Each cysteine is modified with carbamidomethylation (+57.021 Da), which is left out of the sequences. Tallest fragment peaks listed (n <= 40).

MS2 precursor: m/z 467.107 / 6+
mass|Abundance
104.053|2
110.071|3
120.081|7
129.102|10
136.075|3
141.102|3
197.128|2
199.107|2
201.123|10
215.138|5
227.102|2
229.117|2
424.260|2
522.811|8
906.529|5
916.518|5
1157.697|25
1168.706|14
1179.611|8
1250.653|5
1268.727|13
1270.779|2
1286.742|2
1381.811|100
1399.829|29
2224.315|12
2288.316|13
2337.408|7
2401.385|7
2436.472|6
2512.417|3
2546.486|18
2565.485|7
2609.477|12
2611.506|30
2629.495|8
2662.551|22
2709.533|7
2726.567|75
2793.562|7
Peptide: APEVLPKPRM(+15.99)RGLLARRLRNHMAV
Confidence: 0.45
Next best: APEVLPKPRMRGLLARRLRNHM(+15.99)AV 0.45
Observed mass: 2796.598 Da
Marked peaks (best match):
104.053	imm M
110.071	imm H
141.102	a2
229.117	y4++
2224.315	y19-CH4SO
2288.316	y19
2337.408	y20-CH4SO
2401.385	y20
2436.472	y21-CH4SO
2609.477	b22
2611.506	y22-H2O
2629.495	y22
2662.551	b23-H2O
2709.533	y23-NH3
2726.567	y23

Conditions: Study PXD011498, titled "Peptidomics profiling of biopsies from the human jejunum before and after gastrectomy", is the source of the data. The specimen is from Homo sapiens. The study asks whether the peptide hormone content of the human jejunum changes after total gastrectomy, which could explain the raised plasma GLP-1 and PYY seen after surgery. Jejunal biopsies taken at surgery were compared with endoscopic biopsies from the same site after surgery, using intact-peptide LC-MS/MS. Sample details: material: jejunum biopsy tissue; extract: peptides, guanidine HCl homogenate, acetonitrile precipitation, HLB solid phase extraction, reduced and alkylated. These peptides were analyzed without prior protease digestion. The instrument used was Q Exactive.